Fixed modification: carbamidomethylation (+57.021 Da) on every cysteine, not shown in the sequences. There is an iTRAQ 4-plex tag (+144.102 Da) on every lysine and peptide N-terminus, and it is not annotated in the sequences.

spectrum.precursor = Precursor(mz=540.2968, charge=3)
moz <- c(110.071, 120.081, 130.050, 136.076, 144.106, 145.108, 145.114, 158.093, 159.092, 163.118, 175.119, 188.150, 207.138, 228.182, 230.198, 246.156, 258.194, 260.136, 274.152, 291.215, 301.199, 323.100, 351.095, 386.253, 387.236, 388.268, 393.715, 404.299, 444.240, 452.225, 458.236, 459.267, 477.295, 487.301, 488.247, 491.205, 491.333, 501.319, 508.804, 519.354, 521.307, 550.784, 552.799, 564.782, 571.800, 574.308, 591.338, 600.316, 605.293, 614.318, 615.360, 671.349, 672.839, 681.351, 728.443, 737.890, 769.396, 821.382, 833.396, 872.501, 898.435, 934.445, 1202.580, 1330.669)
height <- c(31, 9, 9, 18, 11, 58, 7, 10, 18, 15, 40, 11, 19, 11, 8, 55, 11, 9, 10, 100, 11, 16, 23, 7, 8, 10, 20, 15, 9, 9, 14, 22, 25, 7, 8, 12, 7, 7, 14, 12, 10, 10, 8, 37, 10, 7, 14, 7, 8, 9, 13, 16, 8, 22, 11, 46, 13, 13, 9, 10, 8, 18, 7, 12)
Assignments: 291.215: y1 +K, 477.295: y2 +W, 591.338: y3 +N, 552.799: y7++, 681.351: y9++ +QE, 258.194: b1 +I, 386.253: b2 +Q, 393.715: b5++ +ERD, 458.236: b6++ +E, 571.800: b8++ +LN, 574.308: y3-NH3, 672.839: y9-NH3++, 769.396: b5-NH3, 898.435: b6-NH3, 230.198: a1, 487.301: a3, 159.092: imm. W, 145.108: cleaved tag
Top hit: IQERDELNWK
Certainty: very strong
PTMs: only the fixed ones
Molecular formula: C66[13C]6H115N19[15N]2O21
Monoisotopic mass: 1617.8718 Da
Matched intensity: 34%
Bond coverage: 8 of 9
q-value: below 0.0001
Protein match: Alpha-2-macroglobulin receptor-associated protein (Lrpap1, P55302)
Location: 88-97

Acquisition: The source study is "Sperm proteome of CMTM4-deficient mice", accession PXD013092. Sample: Mus musculus. Sample details: material: sperm; itraq mix: Cmtm4 knockout and wild type. Enzyme used for proteolysis: trypsin. Measurements were performed with Q Exactive as the instrument.